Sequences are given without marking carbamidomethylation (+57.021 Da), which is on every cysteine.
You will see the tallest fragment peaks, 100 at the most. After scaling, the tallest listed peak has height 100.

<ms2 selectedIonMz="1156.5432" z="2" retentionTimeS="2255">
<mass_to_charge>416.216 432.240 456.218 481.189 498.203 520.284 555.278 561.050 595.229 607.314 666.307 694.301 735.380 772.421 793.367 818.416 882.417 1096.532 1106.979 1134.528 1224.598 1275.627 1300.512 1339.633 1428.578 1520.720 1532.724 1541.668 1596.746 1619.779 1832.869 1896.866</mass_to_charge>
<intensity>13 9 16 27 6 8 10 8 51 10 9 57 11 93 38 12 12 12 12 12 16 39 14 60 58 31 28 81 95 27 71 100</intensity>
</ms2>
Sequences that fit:
1. SSQINDAGSIDQTLM[Oxidation]QSMELK (confidence 90%)
Modifications: oxidation on M15
Elemental formula: C93H158N26O38S2
Calculated monoisotopic mass: 2311.0672 Da
Precursor error: +2.0 ppm
Cleavages seen: 9 of 20
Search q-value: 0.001
Organism: Arabidopsis thaliana
Order taken from the database: S1-I4, N5-A7, G8-I10, T13-L14, M18-K21
Fragment annotation: y4 = 520.284, y5 = 607.314, y6 = 735.380, y7 = 882.417, y9 = 1096.532, y10 = 1224.598, y11 = 1339.633, y14 = 1596.746, y17 = 1896.866, b4 = 416.216, y7-CH4SO = 818.416, y11-CH4SO = 1275.627, y17-CH4SO = 1832.869

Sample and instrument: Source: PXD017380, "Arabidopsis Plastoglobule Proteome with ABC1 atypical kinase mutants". Sample from Arabidopsis thaliana. The sample: strain: Col-0; time: 2.5 weeks growth; medium: soil, 16 hour photoperiod. The digestion used trypsin. Acquisition was done on Q Exactive.